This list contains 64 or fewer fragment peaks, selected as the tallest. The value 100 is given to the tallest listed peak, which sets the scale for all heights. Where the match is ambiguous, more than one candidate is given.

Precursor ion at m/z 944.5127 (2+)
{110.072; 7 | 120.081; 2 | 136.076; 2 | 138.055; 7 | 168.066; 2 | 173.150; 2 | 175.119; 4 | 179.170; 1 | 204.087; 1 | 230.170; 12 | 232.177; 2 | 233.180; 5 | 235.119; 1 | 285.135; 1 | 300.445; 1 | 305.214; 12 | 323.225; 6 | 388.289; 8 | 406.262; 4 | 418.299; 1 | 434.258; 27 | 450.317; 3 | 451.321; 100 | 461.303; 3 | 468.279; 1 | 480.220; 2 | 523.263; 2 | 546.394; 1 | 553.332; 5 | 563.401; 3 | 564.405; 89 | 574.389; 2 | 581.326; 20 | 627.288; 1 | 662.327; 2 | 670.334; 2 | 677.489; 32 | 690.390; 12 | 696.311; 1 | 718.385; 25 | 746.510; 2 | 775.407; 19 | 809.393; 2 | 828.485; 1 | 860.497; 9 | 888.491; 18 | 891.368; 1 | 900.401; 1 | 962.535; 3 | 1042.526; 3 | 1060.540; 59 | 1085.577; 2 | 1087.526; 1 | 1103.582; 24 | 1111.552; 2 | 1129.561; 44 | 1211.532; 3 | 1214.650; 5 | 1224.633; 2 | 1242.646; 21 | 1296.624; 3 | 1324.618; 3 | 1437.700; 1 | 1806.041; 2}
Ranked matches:
1) [TMTpro]-EFHGLGDC[Trioxidation]IIK[TMTpro], good
PTMs: a TMTpro tag on the N-terminus, trioxidation on C8 and a TMTpro tag on K11
Mass error: +2.7 ppm
Explained intensity: 71%
Cleavages seen: 9 of 10
Measured neutral mass: 1887.011 Da
Explained peaks: 451.321 (y1), 564.405 (y2), 677.489 (y3), 828.485 (y4), 434.258 (b1), 581.326 (b2), 718.385 (b3), 775.407 (b4), 888.491 (b5), 1060.540 (b7), 1211.532 (b8), 1324.618 (b9), 1437.700 (b10), 546.394 (y2-H2O), 1042.526 (b7-H2O), 406.262 (a1), 553.332 (a2), 690.390 (a3), 860.497 (a5), 1296.624 (a9), 285.135 (int FH), 110.072 (H immonium), 120.081 (F immonium), 305.214 (whole tag)

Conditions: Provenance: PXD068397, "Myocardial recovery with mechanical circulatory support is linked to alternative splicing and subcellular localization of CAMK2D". Taxon: Homo sapiens. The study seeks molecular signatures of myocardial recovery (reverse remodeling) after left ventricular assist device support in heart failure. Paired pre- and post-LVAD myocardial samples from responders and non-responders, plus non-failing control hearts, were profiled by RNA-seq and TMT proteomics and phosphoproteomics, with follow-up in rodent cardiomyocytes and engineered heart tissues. Proteolytic enzyme: trypsin. Instrument for these spectra: Q Exactive HF-X. Note that fragments of known charge are reported as if singly charged.